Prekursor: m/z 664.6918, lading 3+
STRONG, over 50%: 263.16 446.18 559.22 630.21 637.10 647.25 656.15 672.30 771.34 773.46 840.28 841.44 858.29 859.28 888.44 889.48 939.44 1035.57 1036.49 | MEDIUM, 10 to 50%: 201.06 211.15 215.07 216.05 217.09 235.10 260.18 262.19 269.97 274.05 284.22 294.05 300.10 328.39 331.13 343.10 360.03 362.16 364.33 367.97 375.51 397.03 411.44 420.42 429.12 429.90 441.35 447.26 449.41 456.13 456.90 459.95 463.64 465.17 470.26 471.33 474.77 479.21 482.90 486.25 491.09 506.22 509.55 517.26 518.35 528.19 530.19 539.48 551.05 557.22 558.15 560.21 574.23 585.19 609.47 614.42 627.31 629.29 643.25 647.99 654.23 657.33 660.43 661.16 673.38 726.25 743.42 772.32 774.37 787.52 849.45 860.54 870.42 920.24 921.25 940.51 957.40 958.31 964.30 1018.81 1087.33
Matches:
  DATK[Butyryl]AVDSVFDTILDALK: favoured, 80%
Peak annotations: 260.18 is y2+, 331.13 is y3+, 429.90 is b8++, 446.18 is y4+, 479.21 is b9++, 486.25 is b4+, 557.22 is b5+, 559.22 is y5+, 656.15 is b6+, 657.33 is b6+ isotope, 661.16 is b12++, 672.30 is y6+, 673.38 is y6+ isotope, 771.34 is b7+, 772.32 is b7+ isotope, 773.46 is y7+, 774.37 is y7+ isotope, 858.29 is b8+, 859.28 is b8+ isotope, 870.42 is y8-H2O+, 888.44 is y8+, 957.40 is b9+, 958.31 is b9+ isotope, 1035.57 is y9+, 1036.49 is y9+ isotope

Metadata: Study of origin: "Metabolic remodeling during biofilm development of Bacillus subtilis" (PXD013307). Organism of origin: Bacillus subtilis subsp. subtilis NCIB 3610 = ATCC 6051 = DSM 10. Recorded for this sample: strain: NCIB 3610; material: pellicle biofilm cells; time: 32 h. Protease used: trypsin. Peptide fragmentation: HCD. Expect fragment mass errors of up to 0.5 m/z.